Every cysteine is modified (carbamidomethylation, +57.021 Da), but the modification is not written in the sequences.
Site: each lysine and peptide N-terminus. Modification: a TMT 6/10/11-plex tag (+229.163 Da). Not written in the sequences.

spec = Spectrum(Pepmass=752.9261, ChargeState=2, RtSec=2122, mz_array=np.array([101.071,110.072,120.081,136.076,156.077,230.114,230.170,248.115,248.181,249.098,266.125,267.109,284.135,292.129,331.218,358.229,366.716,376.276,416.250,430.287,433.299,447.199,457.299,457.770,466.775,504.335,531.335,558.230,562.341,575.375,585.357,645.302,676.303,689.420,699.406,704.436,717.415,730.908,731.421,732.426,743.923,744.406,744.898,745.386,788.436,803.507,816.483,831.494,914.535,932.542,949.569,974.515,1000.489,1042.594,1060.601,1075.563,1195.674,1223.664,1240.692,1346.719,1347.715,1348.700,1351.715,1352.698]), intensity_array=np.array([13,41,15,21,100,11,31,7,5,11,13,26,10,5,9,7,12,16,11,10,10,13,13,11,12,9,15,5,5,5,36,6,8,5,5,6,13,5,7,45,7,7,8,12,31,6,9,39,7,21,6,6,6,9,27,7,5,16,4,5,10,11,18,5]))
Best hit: TVTWPEEGK
Confidence: almost certain
Elemental formula: C63[13C]8H111N13[15N]2O20
Monoisotopic mass: 1503.8339 Da
Share of listed intensity explained: 20%
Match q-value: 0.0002
From protein: Serine/threonine-protein phosphatase 1 regulatory subunit 10 (Ppp1r10, O55000)
Location: 398-406
Order not shown by the fragments: P5-E6
Assigned peaks: 788.436 is y5, 230.170 is tag ion, 376.276 is y1, 531.335 is b3, 717.415 is b4, 430.287 is b2, 433.299 is y2, 331.218 is b1, 743.923 is p-18(2+), 1075.563 is y7, 744.406 is p-17(2+), 974.515 is y6, 689.420 is a4, 699.406 is b4-18, 562.341 is y3

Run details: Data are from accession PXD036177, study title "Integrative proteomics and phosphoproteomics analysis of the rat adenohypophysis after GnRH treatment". The biological material was derived from Rattus norvegicus. The peptides come from proteins digested with trypsin. MS/MS on Q Exactive HF, fragmentation by HCD.